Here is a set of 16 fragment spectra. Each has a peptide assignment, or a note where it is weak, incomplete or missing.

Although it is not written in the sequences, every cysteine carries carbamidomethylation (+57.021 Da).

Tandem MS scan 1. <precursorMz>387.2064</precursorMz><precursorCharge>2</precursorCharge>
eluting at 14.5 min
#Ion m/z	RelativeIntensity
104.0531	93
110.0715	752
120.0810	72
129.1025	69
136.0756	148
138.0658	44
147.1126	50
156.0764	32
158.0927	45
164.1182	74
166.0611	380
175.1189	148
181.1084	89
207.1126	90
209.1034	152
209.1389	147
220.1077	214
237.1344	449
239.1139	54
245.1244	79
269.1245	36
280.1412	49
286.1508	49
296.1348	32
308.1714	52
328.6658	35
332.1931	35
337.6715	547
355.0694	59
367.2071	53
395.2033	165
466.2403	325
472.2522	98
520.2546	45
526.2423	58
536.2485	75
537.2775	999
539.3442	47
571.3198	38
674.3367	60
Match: VHAGFSR
P(correct): 95%
Elemental formula: C34H52N12O9
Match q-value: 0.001
Peak annotations: 175.1189 y1, 466.2403 y4, 537.2775 y5, 674.3367 y6, 337.6715 y6++, 237.1344 b2, 308.1714 b3, 158.0927 y1-NH3, 245.1244 y2-NH3, 520.2546 y5-NH3, 328.6658 y6-H2O++, 209.1389 a2, 181.1084 int HA-CO, 209.1034 int HA, 110.0715 immonium H, 120.0810 immonium F

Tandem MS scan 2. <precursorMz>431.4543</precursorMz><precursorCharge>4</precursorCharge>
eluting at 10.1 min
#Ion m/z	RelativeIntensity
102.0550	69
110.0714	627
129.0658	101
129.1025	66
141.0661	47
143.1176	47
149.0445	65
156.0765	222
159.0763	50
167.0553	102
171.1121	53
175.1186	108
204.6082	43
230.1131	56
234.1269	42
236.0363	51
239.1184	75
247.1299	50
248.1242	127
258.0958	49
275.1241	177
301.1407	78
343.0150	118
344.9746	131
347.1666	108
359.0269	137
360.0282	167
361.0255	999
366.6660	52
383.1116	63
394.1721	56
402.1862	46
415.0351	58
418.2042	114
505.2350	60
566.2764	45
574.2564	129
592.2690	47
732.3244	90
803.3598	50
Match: RHNSATPDEQTHMAK
P(correct): 60%
Peak annotations: 204.6082 b3++, 248.1242 b4++, 566.2764 b5, 129.1025 y1-H2O, 239.1184 b4-H2O++, 102.0550 immonium E, 110.0714 immonium H

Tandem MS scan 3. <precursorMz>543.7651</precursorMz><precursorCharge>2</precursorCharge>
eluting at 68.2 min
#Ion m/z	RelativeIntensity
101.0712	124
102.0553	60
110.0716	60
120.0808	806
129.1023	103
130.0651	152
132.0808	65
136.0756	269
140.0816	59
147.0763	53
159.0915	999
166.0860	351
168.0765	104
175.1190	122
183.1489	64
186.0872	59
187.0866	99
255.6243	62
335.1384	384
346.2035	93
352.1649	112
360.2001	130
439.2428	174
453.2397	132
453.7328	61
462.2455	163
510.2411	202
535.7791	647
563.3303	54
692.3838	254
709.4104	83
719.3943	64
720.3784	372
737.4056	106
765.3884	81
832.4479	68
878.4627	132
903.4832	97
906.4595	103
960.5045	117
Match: SSFSDLFQR
P(correct): 90%
Elemental formula: C48H71N13O16
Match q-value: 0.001
Peak annotations: 175.1190 y1, 563.3303 y4, 765.3884 y6, 147.0763 a2, 101.0712 immonium Q, 120.0808 immonium F

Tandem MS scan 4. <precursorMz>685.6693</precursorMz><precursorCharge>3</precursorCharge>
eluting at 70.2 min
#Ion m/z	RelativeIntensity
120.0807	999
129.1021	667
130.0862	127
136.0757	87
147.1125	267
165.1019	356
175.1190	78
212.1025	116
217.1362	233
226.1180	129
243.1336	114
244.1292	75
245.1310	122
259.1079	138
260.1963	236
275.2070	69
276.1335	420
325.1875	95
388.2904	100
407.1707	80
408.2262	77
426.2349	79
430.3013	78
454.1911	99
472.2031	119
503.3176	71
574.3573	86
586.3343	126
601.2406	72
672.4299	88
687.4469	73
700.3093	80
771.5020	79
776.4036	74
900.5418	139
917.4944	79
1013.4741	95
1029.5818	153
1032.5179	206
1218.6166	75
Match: FQMLETSSVDDDLADLKK
P(correct): 99%
Elemental formula: C88H143N21O33S
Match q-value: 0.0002
Peak annotations: 147.1125 y1, 275.2070 y2, 388.2904 y3, 503.3176 y4, 574.3573 y5, 917.4944 y8, 1032.5179 y9, 1218.6166 y11, 276.1335 b2, 407.1707 b3, 129.1021 y1-H2O, 130.0862 y1-NH3, 259.1079 b2-NH3, 217.1362 int ML-CO, 243.1336 int LE, 245.1310 int ML, 120.0807 immonium F

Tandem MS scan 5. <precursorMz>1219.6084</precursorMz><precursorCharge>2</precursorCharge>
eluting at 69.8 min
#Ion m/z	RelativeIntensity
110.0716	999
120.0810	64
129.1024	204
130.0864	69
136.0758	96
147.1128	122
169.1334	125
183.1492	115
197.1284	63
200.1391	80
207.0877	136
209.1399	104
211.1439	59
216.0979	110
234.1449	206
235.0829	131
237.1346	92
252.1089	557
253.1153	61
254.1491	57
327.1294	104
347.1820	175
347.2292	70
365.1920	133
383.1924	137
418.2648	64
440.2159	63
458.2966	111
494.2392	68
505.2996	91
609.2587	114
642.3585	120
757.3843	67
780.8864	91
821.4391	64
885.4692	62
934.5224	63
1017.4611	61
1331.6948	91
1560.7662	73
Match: FSTNENTITVGGLYAIDHSTAVK
P(correct): 90%
Elemental formula: C107H168N28O37
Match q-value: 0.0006
Peak annotations: 147.1128 y1, 418.2648 y4, 505.2996 y5, 642.3585 y6, 757.3843 y7, 1331.6948 y13, 129.1024 y1-H2O, 130.0864 y1-NH3, 110.0716 immonium H, 120.0810 immonium F, 136.0758 immonium Y

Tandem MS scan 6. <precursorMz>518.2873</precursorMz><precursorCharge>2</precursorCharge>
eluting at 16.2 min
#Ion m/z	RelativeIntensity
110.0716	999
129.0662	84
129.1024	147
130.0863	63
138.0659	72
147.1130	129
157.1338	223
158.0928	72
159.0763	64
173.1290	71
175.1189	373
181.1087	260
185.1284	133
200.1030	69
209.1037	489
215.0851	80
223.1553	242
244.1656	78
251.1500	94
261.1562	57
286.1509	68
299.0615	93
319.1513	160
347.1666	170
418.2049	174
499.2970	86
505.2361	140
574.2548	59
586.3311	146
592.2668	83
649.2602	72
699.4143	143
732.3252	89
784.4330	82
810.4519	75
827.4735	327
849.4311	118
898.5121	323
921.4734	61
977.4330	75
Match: HAQLSPVQR
P(correct): 99%
Elemental formula: C44H74N16O13
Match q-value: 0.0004
Peak annotations: 175.1189 y1, 499.2970 y4, 586.3311 y5, 699.4143 y6, 827.4735 y7, 898.5121 y8, 209.1037 b2, 158.0928 y1-NH3, 286.1509 y2-NH3, 810.4519 y7-NH3, 319.1513 b3-H2O, 181.1087 a2, 200.1030 int AQ, 110.0716 immonium H

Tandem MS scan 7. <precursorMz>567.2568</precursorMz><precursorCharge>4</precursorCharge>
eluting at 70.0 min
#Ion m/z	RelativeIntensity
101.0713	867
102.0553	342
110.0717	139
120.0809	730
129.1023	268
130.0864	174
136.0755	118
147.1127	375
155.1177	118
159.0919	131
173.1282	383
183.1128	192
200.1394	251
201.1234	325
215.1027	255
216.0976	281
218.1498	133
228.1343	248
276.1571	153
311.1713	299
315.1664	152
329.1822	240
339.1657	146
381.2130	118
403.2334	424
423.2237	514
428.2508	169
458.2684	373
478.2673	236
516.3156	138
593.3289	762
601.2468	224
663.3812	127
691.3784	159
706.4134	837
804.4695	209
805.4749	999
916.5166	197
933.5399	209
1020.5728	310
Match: HHDPNPFDEDEEIVNPFSK
P(correct): 90%
Elemental formula: C100H140N26O35
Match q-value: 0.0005
Peak annotations: 147.1127 y1, 381.2130 y3, 478.2673 y4, 691.3784 y6, 804.4695 y7, 601.2468 b5, 129.1023 y1-H2O, 130.0864 y1-NH3, 102.0553 immonium E, 110.0717 immonium H, 120.0809 immonium F

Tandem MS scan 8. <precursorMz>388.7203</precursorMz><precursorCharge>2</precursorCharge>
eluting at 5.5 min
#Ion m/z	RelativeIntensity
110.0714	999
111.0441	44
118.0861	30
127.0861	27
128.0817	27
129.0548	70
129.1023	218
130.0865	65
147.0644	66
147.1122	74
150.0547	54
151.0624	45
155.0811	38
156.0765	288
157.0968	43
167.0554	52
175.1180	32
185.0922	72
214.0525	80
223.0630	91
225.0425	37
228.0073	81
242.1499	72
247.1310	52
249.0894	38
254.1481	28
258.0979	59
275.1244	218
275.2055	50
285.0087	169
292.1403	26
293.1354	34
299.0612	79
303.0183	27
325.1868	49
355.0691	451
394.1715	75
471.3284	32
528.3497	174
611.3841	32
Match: TM(+15.99)GPVKK
P(correct): 90%
Elemental formula: C33H61N9O10S
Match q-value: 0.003
Peak annotations: 147.1122 y1, 275.2055 y2, 471.3284 y4, 528.3497 y5, 249.0894 b2, 129.1023 y1-H2O, 130.0865 y1-NH3, 611.3841 y6-CH4SO, 185.0922 b2-CH4SO

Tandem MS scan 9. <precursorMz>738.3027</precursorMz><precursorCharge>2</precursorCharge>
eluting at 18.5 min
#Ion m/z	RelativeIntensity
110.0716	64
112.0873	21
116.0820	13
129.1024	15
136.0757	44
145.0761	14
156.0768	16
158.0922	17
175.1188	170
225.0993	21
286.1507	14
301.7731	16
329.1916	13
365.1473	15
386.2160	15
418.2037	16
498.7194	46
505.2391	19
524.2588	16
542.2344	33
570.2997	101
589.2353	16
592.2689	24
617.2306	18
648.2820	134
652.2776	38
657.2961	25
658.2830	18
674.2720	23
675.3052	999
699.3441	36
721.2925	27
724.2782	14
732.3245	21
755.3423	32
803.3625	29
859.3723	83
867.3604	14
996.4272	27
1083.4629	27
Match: GDGYSHCEPSGPGR
P(correct): 99%
Elemental formula: C59H86N20O23S
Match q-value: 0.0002
Peak annotations: 175.1188 y1, 329.1916 y3, 386.2160 y4, 570.2997 y6, 699.3441 y7, 859.3723 y8, 996.4272 y9, 498.7194 y9++, 1083.4629 y10, 542.2344 y10++, 652.2776 y12++, 617.2306 b6, 158.0922 y1-NH3, 589.2353 a6, 110.0716 immonium H, 112.0873 immonium R-NH3, 136.0757 immonium Y

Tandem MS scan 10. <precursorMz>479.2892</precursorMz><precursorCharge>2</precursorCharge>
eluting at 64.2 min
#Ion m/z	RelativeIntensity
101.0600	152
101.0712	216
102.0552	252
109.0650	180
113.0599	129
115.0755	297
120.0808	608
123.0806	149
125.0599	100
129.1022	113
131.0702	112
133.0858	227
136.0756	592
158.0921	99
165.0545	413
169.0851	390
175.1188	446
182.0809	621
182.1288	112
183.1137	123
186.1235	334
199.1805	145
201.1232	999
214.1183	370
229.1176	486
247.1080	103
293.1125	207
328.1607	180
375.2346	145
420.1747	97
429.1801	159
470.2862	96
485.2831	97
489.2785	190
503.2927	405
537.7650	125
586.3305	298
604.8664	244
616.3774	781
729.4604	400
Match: DLILQSLR
P(correct): 99%
Elemental formula: C42H76N12O13
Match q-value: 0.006
Peak annotations: 175.1188 y1, 375.2346 y3, 503.2927 y4, 616.3774 y5, 729.4604 y6, 229.1176 b2, 158.0921 y1-NH3, 485.2831 y4-H2O, 201.1232 a2, 470.2862 precursor-H2O++, 101.0712 immonium Q

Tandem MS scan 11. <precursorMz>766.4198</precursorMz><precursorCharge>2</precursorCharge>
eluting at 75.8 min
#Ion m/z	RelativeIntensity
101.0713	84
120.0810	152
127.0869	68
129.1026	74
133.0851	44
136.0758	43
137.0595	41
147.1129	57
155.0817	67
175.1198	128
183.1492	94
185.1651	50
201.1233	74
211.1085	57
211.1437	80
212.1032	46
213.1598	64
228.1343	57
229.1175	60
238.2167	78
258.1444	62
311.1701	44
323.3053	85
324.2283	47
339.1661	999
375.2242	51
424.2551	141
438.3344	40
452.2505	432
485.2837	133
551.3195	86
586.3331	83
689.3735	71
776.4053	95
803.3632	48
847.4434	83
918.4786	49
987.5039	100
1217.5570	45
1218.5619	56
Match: GPGTSLEFALAIVEK
P(correct): 90%
Elemental formula: C70H114N16O22
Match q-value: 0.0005
Peak annotations: 147.1129 y1, 375.2242 y3, 155.0817 b2, 212.1032 b3, 129.1026 y1-H2O, 258.1444 y2-H2O, 127.0869 a2, 120.0810 immonium F

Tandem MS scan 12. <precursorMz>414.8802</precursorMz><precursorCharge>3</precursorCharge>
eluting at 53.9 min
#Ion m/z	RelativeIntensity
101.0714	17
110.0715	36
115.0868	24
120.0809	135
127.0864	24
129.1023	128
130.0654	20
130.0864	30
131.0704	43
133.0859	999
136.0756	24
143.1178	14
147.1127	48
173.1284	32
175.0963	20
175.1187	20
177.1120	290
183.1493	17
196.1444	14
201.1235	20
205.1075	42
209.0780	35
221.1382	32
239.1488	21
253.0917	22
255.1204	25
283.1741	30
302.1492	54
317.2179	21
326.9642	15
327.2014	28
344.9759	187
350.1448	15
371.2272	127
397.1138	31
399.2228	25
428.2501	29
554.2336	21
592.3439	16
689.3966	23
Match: GPDHFPFQGLK
P(correct): 90%
Elemental formula: C59H83N15O15
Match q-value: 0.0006
Peak annotations: 147.1127 y1, 317.2179 y3, 592.3439 y5, 689.3966 y6, 554.2336 b5, 129.1023 y1-H2O, 130.0864 y1-NH3, 428.2501 y4-NH3, 127.0864 a2, 101.0714 immonium Q, 110.0715 immonium H, 120.0809 immonium F

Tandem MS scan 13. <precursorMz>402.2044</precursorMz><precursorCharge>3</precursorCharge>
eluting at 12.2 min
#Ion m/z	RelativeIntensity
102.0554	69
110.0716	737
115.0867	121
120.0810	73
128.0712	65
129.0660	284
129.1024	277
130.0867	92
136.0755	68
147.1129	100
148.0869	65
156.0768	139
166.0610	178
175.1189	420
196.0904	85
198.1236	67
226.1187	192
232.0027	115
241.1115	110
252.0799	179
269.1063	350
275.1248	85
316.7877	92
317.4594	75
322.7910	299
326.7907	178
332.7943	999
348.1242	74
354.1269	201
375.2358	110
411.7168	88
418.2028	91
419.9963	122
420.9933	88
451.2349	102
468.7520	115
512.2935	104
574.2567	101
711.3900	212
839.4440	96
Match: MHPQAQHSLR
P(correct): 99%
Elemental formula: C50H81N19O14S
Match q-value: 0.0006
Peak annotations: 175.1189 y1, 375.2358 y3, 512.2935 y4, 711.3900 y6, 839.4440 y7, 468.7520 y8++, 269.1063 b2, 411.7168 y7-NH3++, 241.1115 a2, 110.0716 immonium H

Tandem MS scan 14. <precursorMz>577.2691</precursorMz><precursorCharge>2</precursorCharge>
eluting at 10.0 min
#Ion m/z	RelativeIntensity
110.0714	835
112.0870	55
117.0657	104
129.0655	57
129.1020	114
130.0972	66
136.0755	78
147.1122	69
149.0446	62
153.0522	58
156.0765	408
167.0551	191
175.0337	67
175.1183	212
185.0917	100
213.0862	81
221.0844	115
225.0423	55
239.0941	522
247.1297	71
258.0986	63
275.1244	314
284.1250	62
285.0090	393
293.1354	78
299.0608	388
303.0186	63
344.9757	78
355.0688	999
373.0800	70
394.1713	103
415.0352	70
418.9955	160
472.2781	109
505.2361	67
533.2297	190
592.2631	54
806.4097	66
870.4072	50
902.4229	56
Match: DPAGM(+15.99)GHPVEK
P(correct): 90%
Elemental formula: C48H76N14O17S
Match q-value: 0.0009
Peak annotations: 147.1122 y1, 472.2781 y4, 870.4072 y8, 213.0862 b2, 284.1250 b3, 129.1020 y1-H2O, 806.4097 y8-CH4SO, 185.0917 a2, 110.0714 immonium H

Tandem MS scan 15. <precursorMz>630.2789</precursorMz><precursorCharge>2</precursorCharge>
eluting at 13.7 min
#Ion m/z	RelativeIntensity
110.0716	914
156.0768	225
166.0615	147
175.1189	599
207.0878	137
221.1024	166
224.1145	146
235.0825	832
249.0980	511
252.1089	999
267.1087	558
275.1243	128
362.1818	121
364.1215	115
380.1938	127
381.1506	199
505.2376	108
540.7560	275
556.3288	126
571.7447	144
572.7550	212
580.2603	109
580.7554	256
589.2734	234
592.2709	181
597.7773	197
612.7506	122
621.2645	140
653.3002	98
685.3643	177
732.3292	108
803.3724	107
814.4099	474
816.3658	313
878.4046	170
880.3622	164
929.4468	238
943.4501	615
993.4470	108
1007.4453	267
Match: EHIYEM(+15.99)HER
P(correct): 70%
Competing matches: NHEEEM(+15.99)NALR at M+1 [15%]
Peak annotations for the leading candidate: 175.1189 y1, 880.3622 y6, 993.4470 y7, 267.1087 b2, 380.1938 b3, 653.3002 y5-CH4SO, 816.3658 y6-CH4SO, 929.4468 y7-CH4SO, 249.0980 b2-H2O, 362.1818 b3-H2O, 110.0716 immonium H

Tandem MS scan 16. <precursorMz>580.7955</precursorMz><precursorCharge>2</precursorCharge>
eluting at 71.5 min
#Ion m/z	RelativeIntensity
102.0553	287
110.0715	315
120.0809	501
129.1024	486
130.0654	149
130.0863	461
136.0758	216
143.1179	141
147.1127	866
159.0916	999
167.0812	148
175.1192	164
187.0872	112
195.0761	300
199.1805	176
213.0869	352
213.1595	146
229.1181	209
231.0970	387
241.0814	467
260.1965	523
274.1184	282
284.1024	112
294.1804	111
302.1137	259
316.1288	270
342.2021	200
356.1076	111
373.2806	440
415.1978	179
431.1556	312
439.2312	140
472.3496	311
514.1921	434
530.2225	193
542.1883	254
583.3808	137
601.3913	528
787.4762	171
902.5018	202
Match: EEDWEVLLK
P(correct): 99%
Elemental formula: C53H81N11O18
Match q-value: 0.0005
Peak annotations: 147.1127 y1, 260.1965 y2, 373.2806 y3, 472.3496 y4, 601.3913 y5, 787.4762 y6, 902.5018 y7, 129.1024 y1-H2O, 130.0863 y1-NH3, 583.3808 y5-H2O, 241.0814 b2-H2O, 356.1076 b3-H2O, 542.1883 b4-H2O, 102.0553 a1, 231.0970 a2, 213.1595 int VL, 229.1181 int EV, 274.1184 int DW-CO, 302.1137 int DW, 316.1288 int WE, 342.2021 int EVL, 415.1978 int WEV, 431.1556 int EDW, 530.2225 int DWEV, 159.0916 immonium W

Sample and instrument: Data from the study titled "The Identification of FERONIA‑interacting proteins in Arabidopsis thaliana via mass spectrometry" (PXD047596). The origin of the sample is Arabidopsis thaliana. The study aims to identify proteins that interact with the receptor-like kinase FERONIA in Arabidopsis thaliana. Proteins were immunoprecipitated from FER-GFP transgenic plants and compared with a GFP control pull-down by mass spectrometry. Digestion protease: trypsin. Peptides were fragmented with HCD and the spectra were recorded on Q Exactive HF-X.